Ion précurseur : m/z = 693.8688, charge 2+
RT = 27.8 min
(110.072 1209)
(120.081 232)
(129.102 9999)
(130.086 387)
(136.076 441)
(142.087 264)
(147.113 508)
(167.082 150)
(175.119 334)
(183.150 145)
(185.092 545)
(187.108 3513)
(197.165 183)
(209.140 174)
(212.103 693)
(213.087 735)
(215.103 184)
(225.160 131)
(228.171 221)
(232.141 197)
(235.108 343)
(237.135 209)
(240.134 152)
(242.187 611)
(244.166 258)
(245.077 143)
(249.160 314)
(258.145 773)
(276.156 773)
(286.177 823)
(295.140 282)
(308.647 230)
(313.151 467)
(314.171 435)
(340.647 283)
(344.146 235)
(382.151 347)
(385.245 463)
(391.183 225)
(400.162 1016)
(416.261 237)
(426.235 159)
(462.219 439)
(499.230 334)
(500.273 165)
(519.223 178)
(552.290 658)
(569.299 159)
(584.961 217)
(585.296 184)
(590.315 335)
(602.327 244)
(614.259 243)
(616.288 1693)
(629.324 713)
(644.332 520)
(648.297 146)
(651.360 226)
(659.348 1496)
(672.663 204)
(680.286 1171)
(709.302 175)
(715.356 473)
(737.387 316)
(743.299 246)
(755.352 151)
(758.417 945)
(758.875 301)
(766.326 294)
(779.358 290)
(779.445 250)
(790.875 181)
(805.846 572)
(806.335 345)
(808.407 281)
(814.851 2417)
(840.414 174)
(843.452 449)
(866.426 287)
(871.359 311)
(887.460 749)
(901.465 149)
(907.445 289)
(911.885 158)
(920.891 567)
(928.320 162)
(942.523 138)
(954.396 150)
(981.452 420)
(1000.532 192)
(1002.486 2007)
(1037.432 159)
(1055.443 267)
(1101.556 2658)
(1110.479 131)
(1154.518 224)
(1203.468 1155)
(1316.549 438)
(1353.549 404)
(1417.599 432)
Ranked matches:
1. VK[Carboxymethyl]VDEVGGEALGR - moderate, 75%
Observed mass: 1385.723 Da
Assignments:
m/z 175.119: y1 +R
m/z 232.141: y2 +G
m/z 416.261: y4 +AL
m/z 602.327: y6 +GE
m/z 659.348: y7 +G
m/z 758.417: y8 +V
m/z 887.460: y9 +E
m/z 1002.486: y10 +D
m/z 1101.556: y11 +V
m/z 644.332: y12 2+ +K[Carboxymethyl]
m/z 286.177: b2 +VK[Carboxymethyl]
m/z 385.245: b3 +V
m/z 500.273: b4 +D
m/z 585.296: y6-NH3
m/z 569.299: b11-H2O 2+
m/z 314.171: internal-EAL
m/z 344.146: internal-VDE

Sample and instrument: Organisms in this study: Homo sapiens and Mycobacterium tuberculosis H37Rv. Experimental condition: material: exhaled breath condensate; extract: total protein, trypsin digest. Protease for the digest: trypsin. Spectra were acquired on Q Exactive HF-X.